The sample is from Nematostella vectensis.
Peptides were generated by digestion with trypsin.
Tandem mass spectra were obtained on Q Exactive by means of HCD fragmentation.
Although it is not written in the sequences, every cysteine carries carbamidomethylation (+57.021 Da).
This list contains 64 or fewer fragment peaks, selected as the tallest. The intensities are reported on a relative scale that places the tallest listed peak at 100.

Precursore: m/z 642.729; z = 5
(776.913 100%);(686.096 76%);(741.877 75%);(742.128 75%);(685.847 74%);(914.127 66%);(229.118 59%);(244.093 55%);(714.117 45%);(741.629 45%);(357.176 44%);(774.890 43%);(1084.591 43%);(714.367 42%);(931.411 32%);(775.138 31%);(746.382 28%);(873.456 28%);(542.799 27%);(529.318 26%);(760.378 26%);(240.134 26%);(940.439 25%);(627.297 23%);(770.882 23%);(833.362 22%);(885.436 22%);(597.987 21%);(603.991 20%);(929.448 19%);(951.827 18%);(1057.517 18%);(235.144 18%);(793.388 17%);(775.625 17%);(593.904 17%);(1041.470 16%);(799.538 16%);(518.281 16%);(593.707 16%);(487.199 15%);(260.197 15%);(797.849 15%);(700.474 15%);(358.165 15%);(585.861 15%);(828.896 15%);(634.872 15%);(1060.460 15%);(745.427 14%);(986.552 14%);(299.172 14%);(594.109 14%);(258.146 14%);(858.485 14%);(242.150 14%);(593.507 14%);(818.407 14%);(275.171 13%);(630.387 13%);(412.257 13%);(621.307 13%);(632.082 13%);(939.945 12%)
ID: LDQISESGRDLADEKPENKPEIDELLQK, high, 90%
Modified residues: none | Formula: C136H225N37O52 | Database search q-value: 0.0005 | Protein match: Spectrin beta chain (NEMVEDRAFT_v1g165235, A7S1C0) | Protein positions: 1310-1337 | Organism: Nematostella vectensis | Observed mass: 3208.609 Da | Residues the ladder does not order: L1-D2, S5-D13, E14-K15, P16-K19, P20-E21, I22-D23, E24-L26, Q27-K28
Assignments: y2+ (275.17), y5+ (630.39), y7+ (858.49), y9+ (1084.59), y9++ (542.80), y13++ (776.91), y13+++ (518.28), y15+++ (603.99), y24+++ (914.13), y25+++ (951.83), b2+ (229.12), b3+ (357.18), y2-NH3+ (258.15)